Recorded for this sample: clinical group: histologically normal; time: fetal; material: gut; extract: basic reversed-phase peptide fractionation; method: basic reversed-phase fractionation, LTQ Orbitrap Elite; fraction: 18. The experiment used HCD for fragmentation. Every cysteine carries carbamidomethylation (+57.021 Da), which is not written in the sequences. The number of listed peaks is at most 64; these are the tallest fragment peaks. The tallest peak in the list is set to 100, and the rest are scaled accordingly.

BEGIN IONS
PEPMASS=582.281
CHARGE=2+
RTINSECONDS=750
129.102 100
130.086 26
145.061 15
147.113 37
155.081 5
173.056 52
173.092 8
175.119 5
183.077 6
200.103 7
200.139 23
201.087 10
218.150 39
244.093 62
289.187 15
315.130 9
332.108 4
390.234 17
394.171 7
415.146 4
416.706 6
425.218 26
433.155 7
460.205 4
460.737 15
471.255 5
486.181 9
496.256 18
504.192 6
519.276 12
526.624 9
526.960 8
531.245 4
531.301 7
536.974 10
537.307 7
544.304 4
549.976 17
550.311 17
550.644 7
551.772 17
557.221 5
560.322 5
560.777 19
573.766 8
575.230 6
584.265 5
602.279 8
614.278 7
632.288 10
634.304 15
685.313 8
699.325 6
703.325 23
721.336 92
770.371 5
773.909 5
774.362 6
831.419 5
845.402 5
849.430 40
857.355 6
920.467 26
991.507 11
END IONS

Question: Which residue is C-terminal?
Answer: K, lysine.

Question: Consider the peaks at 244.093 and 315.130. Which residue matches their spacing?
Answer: The gap amounts to 71.037; the matching residue is alanine (A) at residue mass 71.037.

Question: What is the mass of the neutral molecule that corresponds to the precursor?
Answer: Neutral mass = 2 × (m/z − 1.00728) = 1162.547 Da.

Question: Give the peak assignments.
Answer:
ion	m/z
y1-H2O	129.102
y1-NH3	130.086
a1	145.061
y1	147.113
internal-TA-H2O	155.081
b1	173.056
internal-TA	173.092
y2-H2O	200.139
y2	218.150
b2	244.093
y3	289.187
b3	315.130
internal-SDE	332.108
y4	390.234
y8-NH3++	416.706
y8++	425.218
internal-SDET	433.155
internal-KSDE	460.205
y9++	460.737
y10++	496.256
y5	519.276
precursor-NH3++	573.766
y6	634.304
y7-H2O	703.325
y7	721.336
y8-H2O	831.419
y8	849.430
b8-H2O	857.355
y9	920.467
y10	991.507

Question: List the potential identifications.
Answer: (+43.01)-EAAKSDETAAK (firm, 99%)